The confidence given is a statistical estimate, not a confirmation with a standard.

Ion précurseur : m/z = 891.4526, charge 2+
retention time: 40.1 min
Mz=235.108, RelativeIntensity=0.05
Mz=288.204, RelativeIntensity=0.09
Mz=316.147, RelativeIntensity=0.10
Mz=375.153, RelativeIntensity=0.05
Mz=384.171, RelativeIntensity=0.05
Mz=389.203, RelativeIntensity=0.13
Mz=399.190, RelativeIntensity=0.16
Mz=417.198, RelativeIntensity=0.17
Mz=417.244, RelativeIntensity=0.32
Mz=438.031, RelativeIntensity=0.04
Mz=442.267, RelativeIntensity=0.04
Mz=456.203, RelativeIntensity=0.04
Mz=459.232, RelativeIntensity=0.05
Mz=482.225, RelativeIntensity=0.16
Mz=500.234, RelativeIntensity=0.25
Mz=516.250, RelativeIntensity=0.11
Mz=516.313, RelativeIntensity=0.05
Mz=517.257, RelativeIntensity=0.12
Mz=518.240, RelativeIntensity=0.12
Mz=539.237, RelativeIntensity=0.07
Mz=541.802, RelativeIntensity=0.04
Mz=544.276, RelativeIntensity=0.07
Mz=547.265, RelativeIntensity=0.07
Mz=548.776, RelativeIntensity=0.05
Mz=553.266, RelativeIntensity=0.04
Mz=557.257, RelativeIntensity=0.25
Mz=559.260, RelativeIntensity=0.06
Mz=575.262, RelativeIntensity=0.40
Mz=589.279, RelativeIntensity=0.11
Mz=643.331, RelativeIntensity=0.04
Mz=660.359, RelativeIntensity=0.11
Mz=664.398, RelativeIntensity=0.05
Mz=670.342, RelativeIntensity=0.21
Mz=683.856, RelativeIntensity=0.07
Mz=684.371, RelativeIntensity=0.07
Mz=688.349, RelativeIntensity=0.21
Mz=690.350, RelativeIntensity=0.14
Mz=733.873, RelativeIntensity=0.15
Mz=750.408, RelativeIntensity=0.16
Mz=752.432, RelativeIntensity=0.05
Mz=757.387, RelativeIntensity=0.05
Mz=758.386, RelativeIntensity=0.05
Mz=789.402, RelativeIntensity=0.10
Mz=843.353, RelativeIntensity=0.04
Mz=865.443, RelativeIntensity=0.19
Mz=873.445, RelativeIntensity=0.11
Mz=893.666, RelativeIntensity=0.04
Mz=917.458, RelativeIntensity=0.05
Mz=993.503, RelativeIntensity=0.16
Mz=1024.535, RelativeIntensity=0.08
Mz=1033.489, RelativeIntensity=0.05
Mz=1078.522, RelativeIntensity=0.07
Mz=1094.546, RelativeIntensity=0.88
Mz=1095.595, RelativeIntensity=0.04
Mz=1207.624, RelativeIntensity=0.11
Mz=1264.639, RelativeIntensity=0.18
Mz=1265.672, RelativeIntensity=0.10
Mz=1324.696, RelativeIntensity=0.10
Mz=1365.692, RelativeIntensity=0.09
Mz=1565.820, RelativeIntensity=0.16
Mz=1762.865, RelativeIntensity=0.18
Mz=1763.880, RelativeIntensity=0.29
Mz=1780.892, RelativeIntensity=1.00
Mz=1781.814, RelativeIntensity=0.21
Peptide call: TDVTTGITQDSFVEIR
Est. probability: 0.99
Chemical formula: C76H124N20O29
Error: +3.6 ppm
Matched intensity: 55%
Cleavages seen: 12 of 15
Source protein: Periplasmic multidrug efflux lipoprotein (CCNA_01261, A0A0H3C6X3)
Location: 312-327
Species: Caulobacter vibrioides
Measured neutral mass: 1780.891 Da
Stretches of unproven order: T1-D2, S11-F12, I15-R16
Fragment assignments: [(288.204, "y(2)"), (417.244, "y(3)"), (516.313, "y(4)"), (750.408, "y(6)"), (865.443, "y(7)"), (993.503, "y(8)"), (1094.546, "y(9)"), (1207.624, "y(10)"), (1264.639, "y(11)"), (1365.692, "y(12)"), (733.873, "y(13)++"), (1565.820, "y(14)"), (316.147, "b(3)"), (417.198, "b(4)"), (518.240, "b(5)"), (575.262, "b(6)"), (688.349, "b(7)"), (789.402, "b(8)"), (917.458, "b(9)"), (399.190, "b(4)-H2O"), (500.234, "b(5)-H2O"), (557.257, "b(6)-H2O"), (670.342, "b(7)-H2O"), (389.203, "a(4)"), (660.359, "a(7)"), (235.108, "int SF")]

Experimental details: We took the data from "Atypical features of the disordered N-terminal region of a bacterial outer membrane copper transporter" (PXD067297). The biological source of the sample is Caulobacter vibrioides NA1000. Sample details: strain: NA1000; medium: PYE. Digest: trypsin. The mass spectrometer was timsTOF Pro.